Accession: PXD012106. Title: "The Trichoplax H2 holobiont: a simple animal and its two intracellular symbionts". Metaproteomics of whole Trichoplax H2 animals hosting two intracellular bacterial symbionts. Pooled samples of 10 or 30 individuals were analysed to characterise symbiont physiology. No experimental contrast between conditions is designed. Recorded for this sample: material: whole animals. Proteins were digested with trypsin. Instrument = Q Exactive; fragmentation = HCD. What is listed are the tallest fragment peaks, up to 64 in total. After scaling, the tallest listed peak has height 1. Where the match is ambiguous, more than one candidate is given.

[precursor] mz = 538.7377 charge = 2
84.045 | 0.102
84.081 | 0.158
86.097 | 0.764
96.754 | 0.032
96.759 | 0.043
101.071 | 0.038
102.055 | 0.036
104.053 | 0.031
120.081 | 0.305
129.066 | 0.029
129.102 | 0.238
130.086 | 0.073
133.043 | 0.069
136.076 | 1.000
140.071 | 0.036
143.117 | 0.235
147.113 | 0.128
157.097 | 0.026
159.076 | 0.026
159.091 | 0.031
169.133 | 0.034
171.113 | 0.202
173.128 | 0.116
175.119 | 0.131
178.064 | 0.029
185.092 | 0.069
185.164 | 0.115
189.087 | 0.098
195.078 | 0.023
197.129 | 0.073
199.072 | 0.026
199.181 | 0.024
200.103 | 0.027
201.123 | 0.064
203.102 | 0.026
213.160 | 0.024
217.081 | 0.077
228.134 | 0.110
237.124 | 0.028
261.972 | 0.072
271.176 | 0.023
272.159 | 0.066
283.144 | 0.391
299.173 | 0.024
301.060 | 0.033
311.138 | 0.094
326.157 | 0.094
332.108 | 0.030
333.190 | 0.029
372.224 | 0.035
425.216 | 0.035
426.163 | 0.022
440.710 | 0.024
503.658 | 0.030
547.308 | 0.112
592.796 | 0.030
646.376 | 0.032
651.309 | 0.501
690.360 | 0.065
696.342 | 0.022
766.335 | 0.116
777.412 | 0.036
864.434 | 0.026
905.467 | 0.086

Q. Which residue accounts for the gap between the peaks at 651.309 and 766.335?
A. The two peaks differ by 115.026; this matches aspartate (D), residue mass 115.027.

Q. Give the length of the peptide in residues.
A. A total of 8 residues.

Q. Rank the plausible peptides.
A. YFDPESYR
Match confidence: 85%

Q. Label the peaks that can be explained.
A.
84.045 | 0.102 immonium E-18
84.081 | 0.158 unknown
86.097 | 0.764 unknown
96.754 | 0.032 unknown
96.759 | 0.043 unknown
101.071 | 0.038 unknown
102.055 | 0.036 immonium E
104.053 | 0.031 unknown
120.081 | 0.305 immonium F
129.066 | 0.029 unknown
129.102 | 0.238 unknown
130.086 | 0.073 unknown
133.043 | 0.069 unknown
136.076 | 1.000 immonium Y
140.071 | 0.036 unknown
143.117 | 0.235 unknown
147.113 | 0.128 unknown
157.097 | 0.026 unknown
159.076 | 0.026 unknown
159.091 | 0.031 unknown
169.133 | 0.034 unknown
171.113 | 0.202 unknown
173.128 | 0.116 unknown
175.119 | 0.131 y1
178.064 | 0.029 unknown
185.092 | 0.069 unknown
185.164 | 0.115 unknown
189.087 | 0.098 unknown
195.078 | 0.023 unknown
197.129 | 0.073 unknown
199.072 | 0.026 unknown
199.181 | 0.024 unknown
200.103 | 0.027 unknown
201.123 | 0.064 unknown
203.102 | 0.026 unknown
213.160 | 0.024 unknown
217.081 | 0.077 unknown
228.134 | 0.110 unknown
237.124 | 0.028 unknown
261.972 | 0.072 unknown
271.176 | 0.023 unknown
272.159 | 0.066 unknown
283.144 | 0.391 a2
299.173 | 0.024 unknown
301.060 | 0.033 unknown
311.138 | 0.094 b2
326.157 | 0.094 y5^2
332.108 | 0.030 unknown
333.190 | 0.029 unknown
372.224 | 0.035 unknown
425.216 | 0.035 y3
426.163 | 0.022 b3
440.710 | 0.024 unknown
503.658 | 0.030 unknown
547.308 | 0.112 unknown
592.796 | 0.030 unknown
646.376 | 0.032 unknown
651.309 | 0.501 y5
690.360 | 0.065 unknown
696.342 | 0.022 unknown
766.335 | 0.116 y6
777.412 | 0.036 unknown
864.434 | 0.026 unknown
905.467 | 0.086 unknown

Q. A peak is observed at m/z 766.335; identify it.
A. The peak at m/z 766.335 belongs to y6, i.e. the last 6 residues (DPESYR), charge 1+.

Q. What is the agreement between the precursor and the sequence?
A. The theoretical m/z is 538.7378, which gives an error of -0.2 ppm.

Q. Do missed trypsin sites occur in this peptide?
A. None were missed.